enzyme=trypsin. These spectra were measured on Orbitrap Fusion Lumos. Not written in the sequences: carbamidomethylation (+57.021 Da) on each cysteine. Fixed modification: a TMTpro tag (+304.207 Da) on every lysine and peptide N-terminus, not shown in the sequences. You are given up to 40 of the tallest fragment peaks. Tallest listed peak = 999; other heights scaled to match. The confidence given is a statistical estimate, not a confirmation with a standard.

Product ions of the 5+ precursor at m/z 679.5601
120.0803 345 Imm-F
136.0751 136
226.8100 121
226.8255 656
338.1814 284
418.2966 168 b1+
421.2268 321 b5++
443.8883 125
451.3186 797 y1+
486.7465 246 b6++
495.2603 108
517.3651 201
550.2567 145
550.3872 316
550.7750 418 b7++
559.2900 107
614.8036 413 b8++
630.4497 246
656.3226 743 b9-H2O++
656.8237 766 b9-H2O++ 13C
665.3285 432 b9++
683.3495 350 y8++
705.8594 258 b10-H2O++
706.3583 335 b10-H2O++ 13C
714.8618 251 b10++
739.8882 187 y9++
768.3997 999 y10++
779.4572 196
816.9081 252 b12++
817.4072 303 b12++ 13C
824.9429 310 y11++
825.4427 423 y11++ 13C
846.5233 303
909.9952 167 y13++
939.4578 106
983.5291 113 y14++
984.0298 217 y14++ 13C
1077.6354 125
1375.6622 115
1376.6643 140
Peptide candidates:
1. IHNGDMQQTVFGILGINEEEQREK (confidence 99%)
Modifications: only the fixed ones
Calculated monoisotopic mass: 3392.7644 Da
Error: -0.1 ppm
Bonds covered: 14 of 23
Order not fixed by the main ion series: H2-D5, N17-E23